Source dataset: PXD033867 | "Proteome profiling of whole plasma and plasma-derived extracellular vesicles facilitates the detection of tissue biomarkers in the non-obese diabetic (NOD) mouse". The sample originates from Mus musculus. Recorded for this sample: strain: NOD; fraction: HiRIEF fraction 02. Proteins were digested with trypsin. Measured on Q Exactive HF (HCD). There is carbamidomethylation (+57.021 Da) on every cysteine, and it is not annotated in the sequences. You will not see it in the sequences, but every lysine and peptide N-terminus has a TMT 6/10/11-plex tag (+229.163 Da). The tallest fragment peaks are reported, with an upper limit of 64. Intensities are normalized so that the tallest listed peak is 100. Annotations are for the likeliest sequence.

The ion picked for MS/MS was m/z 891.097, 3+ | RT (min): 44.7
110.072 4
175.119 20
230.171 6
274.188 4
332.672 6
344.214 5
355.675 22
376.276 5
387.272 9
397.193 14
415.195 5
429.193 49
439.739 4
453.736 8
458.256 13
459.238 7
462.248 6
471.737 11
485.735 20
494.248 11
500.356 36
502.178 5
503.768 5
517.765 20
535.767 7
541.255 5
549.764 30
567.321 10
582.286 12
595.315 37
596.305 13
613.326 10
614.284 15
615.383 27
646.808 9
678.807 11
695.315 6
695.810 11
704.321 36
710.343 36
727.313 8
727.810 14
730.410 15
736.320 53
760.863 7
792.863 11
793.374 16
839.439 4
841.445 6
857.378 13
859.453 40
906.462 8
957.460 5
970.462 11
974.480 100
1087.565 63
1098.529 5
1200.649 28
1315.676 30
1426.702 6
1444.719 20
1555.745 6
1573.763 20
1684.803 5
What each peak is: 175.119 (y1 +R); 274.188 (y2 +V); 387.272 (y3 +L); 500.356 (y4 +I); 615.383 (y5 +D); 730.410 (y6 +D); 859.453 (y7 +E); 974.480 (y8 +D); 1087.565 (y9 +I); 1200.649 (y10 +L); 1315.676 (y11 +D); 1444.719 (y12 +E); 1573.763 (y13 +E); 344.214 (b1 +N); 458.256 (b2 +N); 595.315 (b3 +H); 710.343 (b4 +N[+0.9840]); 355.675 (b4(2+)); 857.378 (b5 +M[+15.9949]); 429.193 (b5(2+)); 970.462 (b6 +L); 485.735 (b6(2+)); 1098.529 (b7 +Q); 549.764 (b7(2+)); 614.284 (b8(2+) +E); 678.807 (b9(2+) +E); 736.320 (b10(2+) +D); 792.863 (b11(2+) +L); 841.445 (y7-H2O); 957.460 (y8-NH3); 535.767 (y9-NH3(2+)); 1426.702 (y12-H2O); 1555.745 (y13-H2O); 1684.803 (y14-NH3); 906.462 (b6-CH4SO); 541.255 (b7-NH3(2+)); 727.313 (b10-H2O(2+)); 727.810 (b10-NH3(2+)); 567.321 (a3); 502.178 (QEED internal); 110.072 (immonium H); 230.171 (whole tag)
Top hit: NNHN[+0.9840]M[+15.9949]LQEEDLIDEDDILVR - fairly confident; else NN[+0.9840]HNM[+15.9949]LQEEDLIDEDDILVR - doubtful
The site of the modification is ambiguous.
Mods: deamidation on N4 and oxidation on M5
Molecular formula: C108[13C]4H180N29[15N]O43S
Monoisotopic mass: 2670.2646 Da
Intensity explained: 79%
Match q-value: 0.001
Source protein: Complement C4-B (C4b, P01029)
Position in protein: 754-773
Organism: Mus musculus